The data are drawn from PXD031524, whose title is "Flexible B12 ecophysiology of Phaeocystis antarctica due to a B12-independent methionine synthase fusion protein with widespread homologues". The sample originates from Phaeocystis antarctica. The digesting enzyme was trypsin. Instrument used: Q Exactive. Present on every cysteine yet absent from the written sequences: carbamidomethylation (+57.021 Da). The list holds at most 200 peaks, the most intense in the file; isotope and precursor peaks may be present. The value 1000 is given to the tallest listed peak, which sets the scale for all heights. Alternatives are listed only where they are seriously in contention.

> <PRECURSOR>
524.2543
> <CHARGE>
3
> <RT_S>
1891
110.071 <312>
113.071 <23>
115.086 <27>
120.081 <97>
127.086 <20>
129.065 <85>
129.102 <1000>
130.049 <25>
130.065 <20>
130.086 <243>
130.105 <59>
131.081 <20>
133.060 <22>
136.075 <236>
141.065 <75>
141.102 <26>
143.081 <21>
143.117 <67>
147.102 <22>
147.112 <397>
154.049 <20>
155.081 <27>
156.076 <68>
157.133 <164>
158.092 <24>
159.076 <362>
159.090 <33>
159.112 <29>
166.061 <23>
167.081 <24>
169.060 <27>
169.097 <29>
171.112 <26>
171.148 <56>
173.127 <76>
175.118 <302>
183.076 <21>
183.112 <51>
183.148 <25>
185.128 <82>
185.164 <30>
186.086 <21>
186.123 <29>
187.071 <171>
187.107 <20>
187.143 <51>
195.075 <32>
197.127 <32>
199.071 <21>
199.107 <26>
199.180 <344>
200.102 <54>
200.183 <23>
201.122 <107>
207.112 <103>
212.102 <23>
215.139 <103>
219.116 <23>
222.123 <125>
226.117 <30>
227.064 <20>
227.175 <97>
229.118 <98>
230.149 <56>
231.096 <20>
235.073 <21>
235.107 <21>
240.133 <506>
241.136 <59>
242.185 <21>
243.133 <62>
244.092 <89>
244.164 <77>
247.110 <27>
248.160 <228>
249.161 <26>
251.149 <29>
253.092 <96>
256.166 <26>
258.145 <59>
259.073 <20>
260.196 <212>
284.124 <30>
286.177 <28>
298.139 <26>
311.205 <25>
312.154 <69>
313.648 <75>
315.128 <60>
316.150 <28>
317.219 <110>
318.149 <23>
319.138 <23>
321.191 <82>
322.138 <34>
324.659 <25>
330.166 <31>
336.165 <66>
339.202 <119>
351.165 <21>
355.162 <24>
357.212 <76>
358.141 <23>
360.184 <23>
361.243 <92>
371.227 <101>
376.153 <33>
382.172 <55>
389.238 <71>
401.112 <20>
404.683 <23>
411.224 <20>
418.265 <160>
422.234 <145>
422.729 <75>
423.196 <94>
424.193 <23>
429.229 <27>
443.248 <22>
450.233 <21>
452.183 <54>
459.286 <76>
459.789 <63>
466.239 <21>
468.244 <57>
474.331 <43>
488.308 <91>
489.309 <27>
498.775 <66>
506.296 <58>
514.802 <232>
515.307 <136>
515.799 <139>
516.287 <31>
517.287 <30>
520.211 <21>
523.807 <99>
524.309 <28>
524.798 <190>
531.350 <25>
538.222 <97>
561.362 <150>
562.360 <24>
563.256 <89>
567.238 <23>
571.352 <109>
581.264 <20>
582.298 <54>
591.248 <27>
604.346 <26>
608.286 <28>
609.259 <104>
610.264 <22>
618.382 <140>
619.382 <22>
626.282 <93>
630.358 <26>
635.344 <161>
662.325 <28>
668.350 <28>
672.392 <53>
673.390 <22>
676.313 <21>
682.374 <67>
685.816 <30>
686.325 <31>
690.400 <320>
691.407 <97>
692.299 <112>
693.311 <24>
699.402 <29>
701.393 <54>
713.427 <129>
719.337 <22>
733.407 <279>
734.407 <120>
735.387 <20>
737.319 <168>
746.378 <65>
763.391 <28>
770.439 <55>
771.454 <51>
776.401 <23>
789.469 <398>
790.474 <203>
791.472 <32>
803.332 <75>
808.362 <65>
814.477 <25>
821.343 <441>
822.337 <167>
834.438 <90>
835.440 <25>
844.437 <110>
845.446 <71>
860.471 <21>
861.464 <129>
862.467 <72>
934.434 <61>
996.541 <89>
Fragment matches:
- imm. H, 110.071
- y1-H2O+, 129.102
- y1-NH3+, 130.086
- y1+, 147.112
- b4++, 212.102
- y2-H2O+, 242.185
- a3+, 258.145
- y2+, 260.196
- y3-H2O+, 371.227
- y3+, 389.238
- b8++, 404.683
- b4+, 423.196
- y4+, 488.308
- y4+ isotope, 489.309
- b5-H2O+, 520.211
- b5+, 538.222
- a6+, 581.264
- b6-H2O+, 591.248
- b6+, 609.259
- b6+ isotope, 610.264
- y5+, 635.344
- y6-CH4SO+, 699.402
- b7+, 737.319
- y6-NH3+, 746.378
- y6+, 763.391
- y7-CH4SO+, 770.439
- b8+, 808.362
- y7+, 834.438
- y7+ isotope, 835.440
Best candidate: DGIHDAQAQM(+15.99)VELK [almost certain, 99%]
Modifications: oxidation on M10; Formula: C65H107N19O24S; Error: -2.9 ppm; Protein: aconitate hydratase (PANT1444_LOCUS17584, A0A7S0HWX6); Residues: 246-259; Measured neutral mass: 1569.741 Da; Order not fixed by the main ion series: D1-H4
Probably co-isolated: EKVESLLTK [z=2] - y2+ 248.160, b3+ 357.212, y3+ 361.243, y4+ 474.331, y5+ 561.362, y6+ 690.400, y7+ 789.469